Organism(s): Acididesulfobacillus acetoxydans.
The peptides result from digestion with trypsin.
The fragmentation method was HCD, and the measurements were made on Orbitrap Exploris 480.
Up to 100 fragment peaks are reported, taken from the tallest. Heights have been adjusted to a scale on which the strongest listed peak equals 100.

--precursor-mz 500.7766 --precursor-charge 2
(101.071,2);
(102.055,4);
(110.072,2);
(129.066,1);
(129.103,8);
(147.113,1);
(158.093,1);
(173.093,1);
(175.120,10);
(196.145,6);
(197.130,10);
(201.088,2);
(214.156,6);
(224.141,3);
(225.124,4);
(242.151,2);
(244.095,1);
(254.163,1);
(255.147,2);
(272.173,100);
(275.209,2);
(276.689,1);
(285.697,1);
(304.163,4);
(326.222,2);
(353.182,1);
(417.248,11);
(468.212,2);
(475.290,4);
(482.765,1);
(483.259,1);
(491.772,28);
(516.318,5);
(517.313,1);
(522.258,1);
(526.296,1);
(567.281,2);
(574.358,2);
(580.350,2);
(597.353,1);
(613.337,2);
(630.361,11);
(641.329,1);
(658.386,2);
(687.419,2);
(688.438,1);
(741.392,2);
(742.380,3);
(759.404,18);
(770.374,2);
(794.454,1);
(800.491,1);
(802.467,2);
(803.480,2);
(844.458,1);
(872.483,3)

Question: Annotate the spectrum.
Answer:
* 491.772 = precursor-H2O++
* 759.404 = y6
* 417.248 = y3
* 630.361 = y5
* 175.120 = y1
* 214.156 = a2
* 516.318 = y4
* 304.163 = y2
* 102.055 = immonium E
* 225.124 = b2-NH3
* 742.380 = y6-NH3
* 224.141 = b2-H2O
* 872.483 = y7
* 741.392 = y6-H2O
* 567.281 = b5-NH3
* 468.212 = b4-NH3
* 613.337 = y5-NH3
* 242.151 = b2
* 101.071 = a1
* 244.095 = internal-EN
* 158.093 = y1-NH3
* 353.182 = b3-H2O

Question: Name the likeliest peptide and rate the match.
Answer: QLENVLER
How sure: 0.99